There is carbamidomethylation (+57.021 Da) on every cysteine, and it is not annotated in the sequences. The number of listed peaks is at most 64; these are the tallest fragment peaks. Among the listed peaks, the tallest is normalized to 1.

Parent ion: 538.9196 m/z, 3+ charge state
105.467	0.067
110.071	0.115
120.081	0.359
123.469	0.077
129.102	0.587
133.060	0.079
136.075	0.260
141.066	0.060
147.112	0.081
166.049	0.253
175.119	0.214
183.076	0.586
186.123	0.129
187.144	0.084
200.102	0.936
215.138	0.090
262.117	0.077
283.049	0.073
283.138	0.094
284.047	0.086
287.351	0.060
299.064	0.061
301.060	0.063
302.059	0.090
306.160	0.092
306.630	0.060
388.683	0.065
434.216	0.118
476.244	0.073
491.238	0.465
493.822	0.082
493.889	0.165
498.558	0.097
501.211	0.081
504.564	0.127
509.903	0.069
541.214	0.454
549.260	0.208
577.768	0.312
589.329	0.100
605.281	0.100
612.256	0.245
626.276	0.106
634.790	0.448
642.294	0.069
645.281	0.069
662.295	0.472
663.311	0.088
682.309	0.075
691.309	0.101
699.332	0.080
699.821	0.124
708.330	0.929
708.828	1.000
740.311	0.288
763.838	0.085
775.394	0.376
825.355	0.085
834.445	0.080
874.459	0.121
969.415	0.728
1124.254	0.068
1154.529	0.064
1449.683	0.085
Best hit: AQFNGKGSYGNGGAMR
ID confidence: very strong, 99%
Modified residues: none; Monoisotopic mass: 1613.7369 Da; Mass error: +0.1 ppm; Species: Homo sapiens; Stretches of unproven order: A1-Q2, G7-S8, G13-A14
Assigned peaks: y1 175.119, y2 306.160, y4 434.216, y5 491.238, y6 605.281, y7 662.295, y8 825.355, y10 969.415, y11 2+ 549.260, y12 1154.529, y12 2+ 577.768, y13 2+ 634.790, y14 2+ 708.330, b2 200.102, y7-NH3 645.281, y13-NH3 2+ 626.276, y14-NH3 2+ 699.821, y15-NH3 2+ 763.838, b2-NH3 183.076, b5-NH3 501.211, internal GK 186.123, internal FN 262.117, imm F 120.081, imm Y 136.075, y14 2+ 13C 708.828

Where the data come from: Organism of origin: Homo sapiens. Sample details: clinical group: acute myeloid leukemia; method: Q Exactive LC-MS/MS. Proteins were proteolysed with trypsin. Fragmentation method: HCD.